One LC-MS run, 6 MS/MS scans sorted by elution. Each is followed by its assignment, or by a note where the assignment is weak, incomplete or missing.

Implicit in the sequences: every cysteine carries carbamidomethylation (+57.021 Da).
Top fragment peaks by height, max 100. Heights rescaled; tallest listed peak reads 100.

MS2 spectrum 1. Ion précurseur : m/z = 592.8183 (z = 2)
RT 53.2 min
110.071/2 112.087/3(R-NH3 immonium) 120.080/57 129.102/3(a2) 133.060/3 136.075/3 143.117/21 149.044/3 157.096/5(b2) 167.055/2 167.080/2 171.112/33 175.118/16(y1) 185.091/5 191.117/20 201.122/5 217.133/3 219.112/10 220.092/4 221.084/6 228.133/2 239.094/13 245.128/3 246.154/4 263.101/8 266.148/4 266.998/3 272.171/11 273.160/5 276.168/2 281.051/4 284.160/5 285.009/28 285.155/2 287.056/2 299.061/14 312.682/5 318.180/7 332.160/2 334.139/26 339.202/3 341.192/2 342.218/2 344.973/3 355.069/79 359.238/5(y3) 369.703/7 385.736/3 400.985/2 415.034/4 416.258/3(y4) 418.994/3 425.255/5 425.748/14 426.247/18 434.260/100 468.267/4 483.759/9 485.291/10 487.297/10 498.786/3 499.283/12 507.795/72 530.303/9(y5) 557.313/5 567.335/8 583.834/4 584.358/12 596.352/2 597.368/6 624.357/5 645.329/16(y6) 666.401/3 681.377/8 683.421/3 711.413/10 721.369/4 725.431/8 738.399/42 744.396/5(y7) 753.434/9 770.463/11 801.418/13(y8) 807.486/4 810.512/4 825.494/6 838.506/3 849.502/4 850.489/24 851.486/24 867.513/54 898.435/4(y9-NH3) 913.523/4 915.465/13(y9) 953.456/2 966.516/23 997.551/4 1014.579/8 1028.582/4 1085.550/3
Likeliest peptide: VGLNGVDNGALR
Confidence: highly likely
Runners-up: none in contention
Apparently also in the isolation window: AVFPSVVGRPR (2+), giving 171.11 (b2), 272.17 (y2), 318.18 (b3), 485.29 (y4), 584.36 (y5), 770.46 (y7), 867.51 (y8), 913.52 (b9), 1014.58 (y9)

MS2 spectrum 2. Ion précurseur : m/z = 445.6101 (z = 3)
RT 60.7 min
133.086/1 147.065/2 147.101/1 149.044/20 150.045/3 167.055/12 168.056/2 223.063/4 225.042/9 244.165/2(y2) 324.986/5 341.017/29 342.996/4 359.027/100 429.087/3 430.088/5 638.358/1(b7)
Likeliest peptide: KAGINPGIAIGVPK
Confidence: about even
Runners-up: none in contention

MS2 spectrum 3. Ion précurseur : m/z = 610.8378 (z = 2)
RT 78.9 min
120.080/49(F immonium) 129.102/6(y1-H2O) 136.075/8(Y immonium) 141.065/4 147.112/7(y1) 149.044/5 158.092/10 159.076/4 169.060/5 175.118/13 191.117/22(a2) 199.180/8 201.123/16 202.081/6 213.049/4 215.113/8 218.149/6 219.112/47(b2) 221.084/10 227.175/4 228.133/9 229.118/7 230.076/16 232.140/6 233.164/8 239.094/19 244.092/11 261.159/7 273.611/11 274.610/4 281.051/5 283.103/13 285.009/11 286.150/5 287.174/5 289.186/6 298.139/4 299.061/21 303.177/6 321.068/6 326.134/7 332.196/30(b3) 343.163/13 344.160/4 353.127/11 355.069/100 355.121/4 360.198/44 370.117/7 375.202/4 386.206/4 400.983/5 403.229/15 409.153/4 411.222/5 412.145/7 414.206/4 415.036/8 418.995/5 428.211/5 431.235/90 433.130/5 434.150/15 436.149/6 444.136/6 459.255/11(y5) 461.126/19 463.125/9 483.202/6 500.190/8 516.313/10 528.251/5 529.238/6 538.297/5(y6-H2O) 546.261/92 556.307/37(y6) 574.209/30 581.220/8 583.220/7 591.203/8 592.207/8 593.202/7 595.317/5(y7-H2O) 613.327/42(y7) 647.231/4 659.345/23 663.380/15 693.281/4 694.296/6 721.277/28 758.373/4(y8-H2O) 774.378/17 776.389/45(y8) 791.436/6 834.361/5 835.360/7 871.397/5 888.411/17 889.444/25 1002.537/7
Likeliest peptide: AFLLYGPPGTGK
Confidence: almost certain
Runners-up: none in contention

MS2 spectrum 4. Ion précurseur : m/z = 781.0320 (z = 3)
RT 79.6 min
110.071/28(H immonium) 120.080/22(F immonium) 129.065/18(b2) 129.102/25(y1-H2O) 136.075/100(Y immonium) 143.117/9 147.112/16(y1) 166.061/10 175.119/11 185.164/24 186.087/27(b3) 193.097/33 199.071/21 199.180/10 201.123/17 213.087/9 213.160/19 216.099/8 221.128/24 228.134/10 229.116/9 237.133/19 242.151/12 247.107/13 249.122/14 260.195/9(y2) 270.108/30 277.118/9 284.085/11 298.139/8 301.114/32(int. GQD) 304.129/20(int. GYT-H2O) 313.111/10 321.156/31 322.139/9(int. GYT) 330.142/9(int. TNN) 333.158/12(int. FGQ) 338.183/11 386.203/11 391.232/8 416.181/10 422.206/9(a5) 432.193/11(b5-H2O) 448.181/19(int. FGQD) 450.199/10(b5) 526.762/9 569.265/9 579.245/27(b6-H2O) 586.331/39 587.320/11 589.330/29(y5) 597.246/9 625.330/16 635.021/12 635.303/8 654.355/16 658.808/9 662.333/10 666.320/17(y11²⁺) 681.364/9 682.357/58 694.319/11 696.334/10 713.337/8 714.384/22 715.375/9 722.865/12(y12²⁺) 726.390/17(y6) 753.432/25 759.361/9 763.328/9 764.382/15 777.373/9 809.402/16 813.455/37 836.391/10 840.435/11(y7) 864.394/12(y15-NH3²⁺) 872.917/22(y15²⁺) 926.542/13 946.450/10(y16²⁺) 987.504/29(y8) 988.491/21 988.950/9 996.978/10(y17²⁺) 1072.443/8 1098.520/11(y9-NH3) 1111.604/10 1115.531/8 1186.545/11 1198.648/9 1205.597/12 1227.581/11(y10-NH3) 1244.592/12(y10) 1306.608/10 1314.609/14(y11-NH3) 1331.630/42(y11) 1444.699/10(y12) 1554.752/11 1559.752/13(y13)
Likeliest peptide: GAGYTFGQDISEQFNHTNNLK
Confidence: almost certain
Runners-up: none in contention

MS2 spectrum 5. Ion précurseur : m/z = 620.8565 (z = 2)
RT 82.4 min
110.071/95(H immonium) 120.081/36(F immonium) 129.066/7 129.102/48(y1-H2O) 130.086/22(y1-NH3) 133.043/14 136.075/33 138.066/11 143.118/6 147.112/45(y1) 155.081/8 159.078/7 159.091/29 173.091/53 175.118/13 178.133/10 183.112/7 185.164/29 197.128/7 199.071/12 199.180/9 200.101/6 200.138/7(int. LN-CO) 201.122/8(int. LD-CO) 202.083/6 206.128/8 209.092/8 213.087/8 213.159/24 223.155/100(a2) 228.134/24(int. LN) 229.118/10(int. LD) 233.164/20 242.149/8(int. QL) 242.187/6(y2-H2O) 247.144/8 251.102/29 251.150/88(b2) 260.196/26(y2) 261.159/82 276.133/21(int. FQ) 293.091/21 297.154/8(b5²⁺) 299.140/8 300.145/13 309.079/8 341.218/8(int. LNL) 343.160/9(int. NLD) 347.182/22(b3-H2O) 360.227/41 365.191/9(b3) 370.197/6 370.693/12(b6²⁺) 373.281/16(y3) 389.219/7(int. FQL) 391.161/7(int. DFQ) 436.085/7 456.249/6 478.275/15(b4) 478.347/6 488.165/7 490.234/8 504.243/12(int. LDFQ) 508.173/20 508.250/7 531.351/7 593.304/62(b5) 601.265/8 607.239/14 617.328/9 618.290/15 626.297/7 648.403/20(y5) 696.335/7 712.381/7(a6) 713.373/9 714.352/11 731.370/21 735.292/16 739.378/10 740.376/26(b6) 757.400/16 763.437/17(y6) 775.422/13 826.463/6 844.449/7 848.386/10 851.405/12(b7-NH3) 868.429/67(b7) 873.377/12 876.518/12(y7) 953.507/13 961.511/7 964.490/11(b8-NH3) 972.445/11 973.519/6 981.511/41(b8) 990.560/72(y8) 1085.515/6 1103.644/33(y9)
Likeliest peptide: HLNLDFQLIK
Confidence: almost certain
Runners-up: none in contention

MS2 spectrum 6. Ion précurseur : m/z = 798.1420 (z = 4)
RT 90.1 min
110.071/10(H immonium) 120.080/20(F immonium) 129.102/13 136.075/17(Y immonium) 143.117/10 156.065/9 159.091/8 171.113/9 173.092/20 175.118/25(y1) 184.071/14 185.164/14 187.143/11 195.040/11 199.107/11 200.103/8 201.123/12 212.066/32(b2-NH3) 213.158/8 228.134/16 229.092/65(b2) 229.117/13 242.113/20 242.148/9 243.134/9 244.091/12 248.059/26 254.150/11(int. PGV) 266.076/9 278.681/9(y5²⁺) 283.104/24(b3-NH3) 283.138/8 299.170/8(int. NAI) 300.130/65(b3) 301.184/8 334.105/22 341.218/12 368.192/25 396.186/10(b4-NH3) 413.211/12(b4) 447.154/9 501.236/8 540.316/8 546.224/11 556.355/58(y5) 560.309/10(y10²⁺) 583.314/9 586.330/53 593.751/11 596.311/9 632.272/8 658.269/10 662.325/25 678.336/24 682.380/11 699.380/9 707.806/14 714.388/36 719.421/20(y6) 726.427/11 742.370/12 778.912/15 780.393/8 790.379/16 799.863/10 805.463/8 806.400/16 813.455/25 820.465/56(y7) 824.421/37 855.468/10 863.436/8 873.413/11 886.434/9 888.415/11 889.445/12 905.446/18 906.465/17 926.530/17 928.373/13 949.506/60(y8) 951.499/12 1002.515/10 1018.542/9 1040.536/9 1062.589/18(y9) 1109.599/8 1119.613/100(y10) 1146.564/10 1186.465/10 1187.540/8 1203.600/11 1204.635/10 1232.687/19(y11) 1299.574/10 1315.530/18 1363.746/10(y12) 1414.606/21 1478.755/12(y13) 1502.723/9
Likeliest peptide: NNAIVCNIGHFDNEIDMLGLETYPGVKR
Confidence: almost certain
Runners-up: none in contention

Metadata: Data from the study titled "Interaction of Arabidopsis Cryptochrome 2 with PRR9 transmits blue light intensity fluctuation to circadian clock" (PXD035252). The specimen is from Arabidopsis thaliana. Experimental condition: genotype: PRR9:PRR9-GFP transgenic; material: seedlings; treatment: blue light 40 µmol m-2 s-1; time: 5 h blue light from ZT0 (ZT5); medium: MS medium with 3% sucrose; extract: GFP-Trap immunoprecipitation of PRR9-GFP, on-bead trypsin digest. Digest: trypsin. Measured on Orbitrap Fusion Lumos (HCD).